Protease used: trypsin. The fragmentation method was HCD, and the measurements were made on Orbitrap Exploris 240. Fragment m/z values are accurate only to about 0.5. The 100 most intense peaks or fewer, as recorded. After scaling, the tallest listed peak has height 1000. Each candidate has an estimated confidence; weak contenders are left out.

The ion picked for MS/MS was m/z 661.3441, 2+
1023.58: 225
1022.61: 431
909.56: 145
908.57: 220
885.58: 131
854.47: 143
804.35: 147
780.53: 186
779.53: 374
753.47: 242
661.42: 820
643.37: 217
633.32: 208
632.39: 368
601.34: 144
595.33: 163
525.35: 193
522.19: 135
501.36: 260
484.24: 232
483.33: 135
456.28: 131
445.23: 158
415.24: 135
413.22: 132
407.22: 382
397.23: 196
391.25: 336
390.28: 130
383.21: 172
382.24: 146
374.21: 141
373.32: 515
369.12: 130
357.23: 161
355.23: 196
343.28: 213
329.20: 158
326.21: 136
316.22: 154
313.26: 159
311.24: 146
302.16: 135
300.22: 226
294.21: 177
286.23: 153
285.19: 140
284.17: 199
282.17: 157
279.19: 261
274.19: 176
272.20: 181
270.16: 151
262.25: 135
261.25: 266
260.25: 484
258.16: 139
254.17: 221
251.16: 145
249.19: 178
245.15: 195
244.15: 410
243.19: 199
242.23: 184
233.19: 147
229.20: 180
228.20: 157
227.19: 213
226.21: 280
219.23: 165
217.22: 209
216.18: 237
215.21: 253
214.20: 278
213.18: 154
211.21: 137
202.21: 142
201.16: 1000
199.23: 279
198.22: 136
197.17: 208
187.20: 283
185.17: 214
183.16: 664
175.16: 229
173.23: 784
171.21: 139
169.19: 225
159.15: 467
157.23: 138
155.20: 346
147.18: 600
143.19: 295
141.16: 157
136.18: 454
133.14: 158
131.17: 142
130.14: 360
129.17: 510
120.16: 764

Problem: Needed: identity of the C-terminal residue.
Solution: It is lysine (K).

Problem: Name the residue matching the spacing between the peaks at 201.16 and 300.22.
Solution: The gap comes to 99.06. The residue that fits is valine (V), residue mass 99.07.

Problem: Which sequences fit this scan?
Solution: {"EAVNEFMQLLK": 0.99}

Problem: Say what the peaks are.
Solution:
| m/z | ion |
|---|---|
| 120.16 | F immonium |
| 129.17 | y1-H2O |
| 147.18 | y1 |
| 173.23 | a2 |
| 183.16 | b2-H2O |
| 201.16 | b2 |
| 242.23 | y2-H2O |
| 243.19 | y2-NH3 |
| 260.25 | y2 |
| 272.20 | a3 |
| 282.17 | b3-H2O |
| 300.22 | b3 |
| 373.32 | y3 |
| 374.21 | y3+i |
| 397.23 | b4-NH3 |
| 501.36 | y4 |
| 632.39 | y5 |
| 779.53 | y6 |
| 780.53 | y6+i |
| 804.35 | b7-NH3 |
| 908.57 | y7 |
| 909.56 | y7+i |
| 1022.61 | y8 |
| 1023.58 | y8+i |

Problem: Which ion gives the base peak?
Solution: The ion b2 gives the peak at m/z 201.16; it corresponds to the first 2 residues (EA), charge 1+.

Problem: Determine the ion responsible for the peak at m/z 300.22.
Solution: The peak at m/z 300.22 is assigned to b3, which represents the first 3 residues (EAV), charge 1+.